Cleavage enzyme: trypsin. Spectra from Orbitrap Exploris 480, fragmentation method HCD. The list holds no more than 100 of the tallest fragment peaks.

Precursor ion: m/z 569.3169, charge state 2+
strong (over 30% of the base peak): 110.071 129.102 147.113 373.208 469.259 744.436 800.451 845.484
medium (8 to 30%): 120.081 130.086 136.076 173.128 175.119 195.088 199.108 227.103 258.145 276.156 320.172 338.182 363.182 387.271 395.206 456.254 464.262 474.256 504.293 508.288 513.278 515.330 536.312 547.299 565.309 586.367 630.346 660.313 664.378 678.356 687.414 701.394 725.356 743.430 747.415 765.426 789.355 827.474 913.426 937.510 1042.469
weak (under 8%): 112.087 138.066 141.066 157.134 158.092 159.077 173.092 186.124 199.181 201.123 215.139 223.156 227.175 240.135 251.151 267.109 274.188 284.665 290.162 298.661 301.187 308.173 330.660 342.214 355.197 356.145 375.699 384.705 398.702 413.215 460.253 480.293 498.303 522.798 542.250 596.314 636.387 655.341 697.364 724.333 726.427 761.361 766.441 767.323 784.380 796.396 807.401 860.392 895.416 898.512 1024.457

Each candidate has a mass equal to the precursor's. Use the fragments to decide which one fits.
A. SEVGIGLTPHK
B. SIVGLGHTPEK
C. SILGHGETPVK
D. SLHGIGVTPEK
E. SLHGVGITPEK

SLHGIGVTPEK, candidate D.

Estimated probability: 99%
What each peak is: 147.113 y1, 276.156 y2, 373.208 y3, 474.256 y4, 630.346 y6, 743.430 y7, 800.451 y8, 937.510 y9, 469.259 y9 2+, 201.123 b2, 338.182 b3, 395.206 b4, 508.288 b5, 565.309 b6, 664.378 b7, 765.426 b8, 129.102 y1-H2O, 130.086 y1-NH3, 258.145 y2-H2O, 355.197 y3-H2O, 460.253 y9-H2O 2+, 320.172 b3-H2O, 547.299 b6-H2O, 747.415 b8-H2O, 173.128 a2, 480.293 a5, 636.387 a7, 195.088 int. HG, 199.108 int. TP, 223.156 int. LH-CO, 227.103 int. PE, 251.151 int. LH, 308.173 int. LHG, 110.071 Imm-H
Likely interfering peptide: GRIEGM[Oxidation]EATGTAQIVR (3+), giving 175.119 y1, 274.188 y2, 387.271 y3, 456.254 b4, 513.278 b5, 515.330 y4, 586.367 y5, 660.313 b6, 687.414 y6, 744.436 y7, 789.355 b7, 845.484 y8, 860.392 b8